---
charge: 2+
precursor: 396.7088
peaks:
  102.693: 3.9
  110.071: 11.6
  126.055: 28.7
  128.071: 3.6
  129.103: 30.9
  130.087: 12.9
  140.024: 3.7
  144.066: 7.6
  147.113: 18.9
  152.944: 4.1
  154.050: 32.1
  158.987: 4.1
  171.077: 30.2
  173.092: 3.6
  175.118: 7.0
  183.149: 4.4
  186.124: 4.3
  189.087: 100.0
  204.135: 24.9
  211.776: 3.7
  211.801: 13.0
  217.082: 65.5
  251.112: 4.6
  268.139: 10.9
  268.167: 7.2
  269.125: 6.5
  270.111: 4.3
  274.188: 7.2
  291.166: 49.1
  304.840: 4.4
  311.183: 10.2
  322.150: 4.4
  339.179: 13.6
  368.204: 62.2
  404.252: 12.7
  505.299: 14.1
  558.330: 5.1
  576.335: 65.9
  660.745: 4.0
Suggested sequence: SEATLSGK
ID confidence: 0.99
Molecular formula: C32H57N9O14; Calculated monoisotopic mass: 791.4025 Da; Error: +0.7 ppm; Intensity explained: 58%; Protein: DNA topoisomerase 4 subunit B (parE, Q59192); Residues: 404-411; Taxon: Bacillus subtilis
Peak assignments:
147.113 → y1
204.135 → y2
291.166 → y3
404.252 → y4
505.299 → y5
576.335 → y6
217.082 → b2
129.103 → y1-H2O
130.087 → y1-NH3
186.124 → y2-H2O
558.330 → y6-H2O
270.111 → b3-H2O
189.087 → a2
173.092 → internal-AT

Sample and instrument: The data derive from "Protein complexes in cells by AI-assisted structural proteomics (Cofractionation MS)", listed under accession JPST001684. Organism(s): Bacillus subtilis subsp. subtilis str. 168. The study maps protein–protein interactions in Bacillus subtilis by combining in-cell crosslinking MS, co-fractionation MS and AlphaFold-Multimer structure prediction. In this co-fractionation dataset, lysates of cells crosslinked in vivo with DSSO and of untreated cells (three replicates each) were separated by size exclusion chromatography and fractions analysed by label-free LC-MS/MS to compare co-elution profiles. Conditions of this sample: strain: 168. Proteins were subjected to digestion with trypsin. Analysis was carried out on Q Exactive.